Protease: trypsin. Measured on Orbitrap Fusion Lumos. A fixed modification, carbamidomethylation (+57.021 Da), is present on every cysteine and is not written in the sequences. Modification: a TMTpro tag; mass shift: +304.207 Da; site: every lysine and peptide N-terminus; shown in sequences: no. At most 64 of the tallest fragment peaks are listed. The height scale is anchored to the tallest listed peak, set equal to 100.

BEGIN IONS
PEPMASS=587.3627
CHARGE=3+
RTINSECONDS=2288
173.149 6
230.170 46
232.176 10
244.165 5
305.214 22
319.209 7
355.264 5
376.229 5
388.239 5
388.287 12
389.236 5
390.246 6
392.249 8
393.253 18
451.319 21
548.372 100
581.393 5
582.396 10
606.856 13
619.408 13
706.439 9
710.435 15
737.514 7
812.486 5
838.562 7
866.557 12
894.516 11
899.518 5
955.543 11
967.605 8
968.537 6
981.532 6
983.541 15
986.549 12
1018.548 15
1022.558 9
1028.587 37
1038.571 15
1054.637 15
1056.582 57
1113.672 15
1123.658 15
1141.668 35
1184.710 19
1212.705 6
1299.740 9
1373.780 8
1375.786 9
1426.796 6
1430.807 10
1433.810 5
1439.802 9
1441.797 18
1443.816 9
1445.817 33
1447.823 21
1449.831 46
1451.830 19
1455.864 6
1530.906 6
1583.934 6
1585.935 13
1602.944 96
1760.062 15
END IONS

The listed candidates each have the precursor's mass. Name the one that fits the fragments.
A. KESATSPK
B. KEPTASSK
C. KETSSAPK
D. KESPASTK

C
Counting the matched b and y ions gives 7 for A, 4 for B, 12 for C and 5 for D.

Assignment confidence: confident, 99%
Fragment matches: 451.319: y1 | 548.372: y2 | 619.408: y3 | 706.439: y4 | 894.516: y6 | 737.514: b1 | 866.557: b2 | 967.605: b3 | 1054.637: b4 | 1141.668: b5 | 1212.705: b6 | 606.856: b6^2 | 1123.658: b5-18 | 838.562: a2 | 1113.672: a5 | 1184.710: a6 | 1760.062: prec | 305.214: intact tag